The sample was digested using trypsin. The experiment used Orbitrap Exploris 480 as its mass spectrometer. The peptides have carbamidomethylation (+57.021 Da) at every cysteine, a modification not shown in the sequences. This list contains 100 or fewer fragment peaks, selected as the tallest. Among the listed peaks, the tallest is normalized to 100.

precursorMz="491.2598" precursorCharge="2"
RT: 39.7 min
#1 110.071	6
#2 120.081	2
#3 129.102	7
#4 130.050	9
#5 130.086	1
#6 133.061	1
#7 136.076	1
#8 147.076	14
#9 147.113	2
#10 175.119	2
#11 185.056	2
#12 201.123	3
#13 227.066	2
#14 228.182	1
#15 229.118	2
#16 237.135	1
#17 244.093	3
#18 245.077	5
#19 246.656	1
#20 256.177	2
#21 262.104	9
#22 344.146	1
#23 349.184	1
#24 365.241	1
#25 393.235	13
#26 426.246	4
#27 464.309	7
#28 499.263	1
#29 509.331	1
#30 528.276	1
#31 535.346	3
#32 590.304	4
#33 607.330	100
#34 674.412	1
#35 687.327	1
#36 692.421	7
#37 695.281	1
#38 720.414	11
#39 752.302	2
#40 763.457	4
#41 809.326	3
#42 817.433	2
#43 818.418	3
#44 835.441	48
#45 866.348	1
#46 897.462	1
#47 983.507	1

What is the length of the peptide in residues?
The peptide has 8 residues.

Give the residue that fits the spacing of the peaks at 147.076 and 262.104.
The residue matching the gap of 115.028 is aspartate (D), residue mass 115.027.

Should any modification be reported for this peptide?
No reportable modification.

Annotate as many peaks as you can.
| m/z | ion |
|---|---|
| 147.076 | y1 +Q |
| 262.104 | y2 +D |
| 256.177 | b2 +RV |
| 393.235 | b3 +H |
| 246.656 | b4²⁺ +V |
| 607.330 | b5 +D |
| 720.414 | b6 +I |
| 835.441 | b7 +D |
| 130.050 | y1-NH3 |
| 244.093 | y2-H2O |
| 245.077 | y2-NH3 |
| 590.304 | b5-NH3 |
| 817.433 | b7-H2O |
| 818.418 | b7-NH3 |
| 228.182 | a2 |
| 365.241 | a3 |
| 692.421 | a6 |
| 201.123 | int DI-CO |
| 229.118 | int DI |
| 237.135 | int VH |
| 344.146 | int DID |
| 110.071 | imm. H |

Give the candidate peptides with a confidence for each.
RVHVDIDQ [almost certain, 98%]

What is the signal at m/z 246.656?
mz=246.656; ion=b4²⁺; description=the first 4 residues (RVHV), charge 2+